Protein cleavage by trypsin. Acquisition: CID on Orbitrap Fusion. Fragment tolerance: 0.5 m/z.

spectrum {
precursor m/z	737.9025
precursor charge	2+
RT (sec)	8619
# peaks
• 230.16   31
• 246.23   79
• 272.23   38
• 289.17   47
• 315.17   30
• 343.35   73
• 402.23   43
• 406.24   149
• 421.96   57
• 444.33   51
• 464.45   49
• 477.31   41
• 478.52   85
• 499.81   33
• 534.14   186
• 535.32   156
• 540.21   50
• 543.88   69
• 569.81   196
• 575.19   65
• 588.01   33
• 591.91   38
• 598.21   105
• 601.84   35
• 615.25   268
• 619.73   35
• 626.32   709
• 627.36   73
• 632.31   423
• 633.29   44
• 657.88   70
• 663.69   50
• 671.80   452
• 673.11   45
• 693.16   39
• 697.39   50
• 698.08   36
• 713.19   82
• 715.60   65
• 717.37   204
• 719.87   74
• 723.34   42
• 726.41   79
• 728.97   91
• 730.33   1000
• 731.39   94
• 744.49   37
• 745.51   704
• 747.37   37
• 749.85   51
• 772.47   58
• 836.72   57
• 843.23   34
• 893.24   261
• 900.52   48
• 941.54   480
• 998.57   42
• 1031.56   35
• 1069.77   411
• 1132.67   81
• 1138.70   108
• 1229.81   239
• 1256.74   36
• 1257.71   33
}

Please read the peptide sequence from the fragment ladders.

Neutral precursor mass: 1473.790 Da, from m/z 737.9025 at charge 2+.

Here is the y series, read from the C-terminus and starting from water plus a proton (19.018):
y2 246.23: +227.21 = a mass that would fit A + R, or L/I + N, or Q + V
y3 406.24: +160.01 = C(+57.02)
y4 477.31: +71.07 = A
y5 534.14: +56.83 = G
y7 730.33: +196.19 = a mass that would fit P + V
y9 900.52: +170.19 = a mass that would fit A + V, or G + L/I
y10 1031.56: +131.04 = M
y11 1132.67: +101.11 = T
Intact peptide (MH+) less the final y ion: 342.13 = L/I with the terminal +229.16

b series, N-terminal residue first, counted from a proton (1.007):
b1 343.35: +342.34 = L/I with the terminal +229.16
b2 444.33: +100.98 = T
b4 632.31: +187.98 = a mass that would fit G + M, or S + T
b5 745.51: +113.20 = L/I
b7 941.54: +196.03 = a mass that would fit P + V
b8 998.57: +57.03 = G
b9 1069.77: +71.20 = A
b10 1229.81: +160.04 = C(+57.02)
Final b -> MH+ less water: 226.98 = a mass that would fit A + R, or L/I + N, or Q + V

Joining the ladders at b 632.31 and y 900.52: 57.02 = G

Partial sequence: [+229.1629]-LTMGL<196.03>GAC[+57.0215]<227.21>. I and L are not distinguished.

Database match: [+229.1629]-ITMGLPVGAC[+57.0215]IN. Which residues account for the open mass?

PV accounts for the 196.03 gap (calc. 196.121).
IN accounts for the 227.21 gap (calc. 227.127).
Total: 1473.789 Da calculated, 1473.790 Da from the precursor.

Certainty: 99%
Ions assigned: 246.23 y2+, 406.24 y3+, 477.31 y4+, 534.14 y5+, 730.33 y7+, 900.52 y9+, 1031.56 y10+, 1132.67 y11+, 343.35 b1+, 444.33 b2+, 632.31 b4+, 745.51 b5+, 941.54 b7+, 998.57 b8+, 1069.77 b9+, 1229.81 b10+, 315.17 a1+, 717.37 a5+, 615.25 y6-H2O+ or b4-NH3+, 728.97 precursor-H2O++, 731.39 y7+ isotope